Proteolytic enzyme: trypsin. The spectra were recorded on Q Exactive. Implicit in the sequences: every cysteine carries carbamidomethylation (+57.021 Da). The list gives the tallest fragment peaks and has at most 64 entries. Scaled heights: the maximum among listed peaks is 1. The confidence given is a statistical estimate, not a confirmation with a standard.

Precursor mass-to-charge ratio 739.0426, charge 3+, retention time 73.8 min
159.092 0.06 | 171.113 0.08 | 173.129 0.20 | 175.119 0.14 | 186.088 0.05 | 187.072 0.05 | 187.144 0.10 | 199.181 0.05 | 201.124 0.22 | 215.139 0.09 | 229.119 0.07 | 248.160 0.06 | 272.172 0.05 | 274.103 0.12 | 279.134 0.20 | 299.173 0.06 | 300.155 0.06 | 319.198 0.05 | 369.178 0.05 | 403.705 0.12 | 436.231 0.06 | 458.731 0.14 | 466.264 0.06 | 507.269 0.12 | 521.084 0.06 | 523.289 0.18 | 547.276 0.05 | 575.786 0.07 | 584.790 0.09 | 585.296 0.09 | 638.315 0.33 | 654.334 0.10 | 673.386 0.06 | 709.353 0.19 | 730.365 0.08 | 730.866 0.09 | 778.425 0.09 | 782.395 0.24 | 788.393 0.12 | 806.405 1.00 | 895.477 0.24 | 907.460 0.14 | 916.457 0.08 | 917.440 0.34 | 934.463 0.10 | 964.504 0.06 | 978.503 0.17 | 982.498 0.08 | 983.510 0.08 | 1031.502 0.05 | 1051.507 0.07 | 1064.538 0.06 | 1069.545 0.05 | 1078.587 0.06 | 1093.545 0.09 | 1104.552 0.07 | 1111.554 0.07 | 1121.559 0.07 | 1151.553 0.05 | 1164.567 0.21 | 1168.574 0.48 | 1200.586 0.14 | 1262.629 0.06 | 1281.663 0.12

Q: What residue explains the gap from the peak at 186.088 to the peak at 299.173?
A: It works out to 113.085, which fits leucine or isoleucine (L/I) (residue mass 113.084).

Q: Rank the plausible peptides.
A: NAIHAFQLSEGIQPADGFATK
Estimated confidence: 99%
Lower-ranked matches: none

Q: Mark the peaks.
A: 248.16 (y2); 319.20 (y3); 466.26 (y4); 523.29 (y5); 638.32 (y6); 709.35 (y7); 806.41 (y8); 403.71 (y8^2+); 934.46 (y9); 186.09 (b2); 299.17 (b3); 436.23 (b4); 507.27 (b5); 654.33 (b6); 782.40 (b7); 895.48 (b8); 1111.55 (b10); 1168.57 (b11); 584.79 (b11^2+); 1281.66 (b12); 788.39 (y8-18); 916.46 (y9-18); 917.44 (y9-17); 458.73 (y9-18^2+); 964.50 (b9-18); 1093.55 (b10-18); 547.28 (b10-18^2+); 1151.55 (b11-17); 575.79 (b11-18^2+); 171.11 (internal GI); 187.07 (internal EG); 274.10 (internal SEG); 300.16 (internal EGI); 585.30 (b11^2+ iso1)
Another precursor seems to contribute: SLLGEAEYANLAAR (2+, m/z 739.39): 175.12 (y1); 201.12 (b2); 778.43 (y7); 907.46 (y8); 978.50 (y9); 1164.57 (y11)